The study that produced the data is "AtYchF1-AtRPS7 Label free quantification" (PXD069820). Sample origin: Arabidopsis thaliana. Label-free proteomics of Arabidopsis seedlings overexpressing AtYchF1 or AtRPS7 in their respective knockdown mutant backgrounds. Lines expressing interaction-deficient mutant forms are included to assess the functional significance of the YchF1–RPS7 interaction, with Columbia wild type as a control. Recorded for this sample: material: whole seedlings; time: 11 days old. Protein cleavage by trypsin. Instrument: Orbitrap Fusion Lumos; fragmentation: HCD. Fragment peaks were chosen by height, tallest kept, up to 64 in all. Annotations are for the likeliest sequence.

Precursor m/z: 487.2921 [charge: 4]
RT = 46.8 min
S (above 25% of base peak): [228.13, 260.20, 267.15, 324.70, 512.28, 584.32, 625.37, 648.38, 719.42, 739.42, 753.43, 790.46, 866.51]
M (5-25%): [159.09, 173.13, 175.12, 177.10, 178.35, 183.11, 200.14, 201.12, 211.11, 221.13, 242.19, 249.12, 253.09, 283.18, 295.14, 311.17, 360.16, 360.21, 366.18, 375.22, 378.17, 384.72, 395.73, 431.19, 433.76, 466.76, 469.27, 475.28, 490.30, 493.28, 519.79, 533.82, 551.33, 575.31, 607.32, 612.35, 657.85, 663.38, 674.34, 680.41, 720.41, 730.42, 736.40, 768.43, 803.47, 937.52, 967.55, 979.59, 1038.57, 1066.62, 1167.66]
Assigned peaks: 260.20 is y2 +LK; 375.22 is y3 +D; 512.28 is y4 +H; 625.37 is y5 +I; 753.43 is y6 +Q; 866.51 is y7 +L; 433.76 is y7(2+); 979.59 is y8 +L; 490.30 is y8(2+); 1066.62 is y9 +S; 533.82 is y9(2+); 1167.66 is y10 +T; 739.42 is y14(2+); 493.28 is y14(3+); 803.47 is y15(2+) +K; 228.13 is b2 +LN; 680.41 is b7; 967.55 is b10 +VTS; 242.19 is y2-H2O; 736.40 is y6-NH3; 730.42 is y14-H2O(2+); 211.11 is b2-NH3; 663.38 is b7-NH3; 475.28 is b10-H2O(2+); 200.14 is a2; 283.18 is internal KPG; 311.17 is internal PGGV; 366.18 is internal IHD
Interpretation: LNLKPGGVTSLLQIHDLK - firm
Modified residues: none
Precursor error: +1.7 ppm
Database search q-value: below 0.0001
Residues whose order the peaks leave open: L1-N2, P5-G7, L17-K18
Apparently also in the isolation window: FFETFAAPFTKR/3 at m/z 487.92, with 175.12 is y1; 295.14 is b2; 551.33 is y4; 648.38 is y5; 719.42 is y6; 790.46 is y7; 937.52 is y8; 1038.57 is y9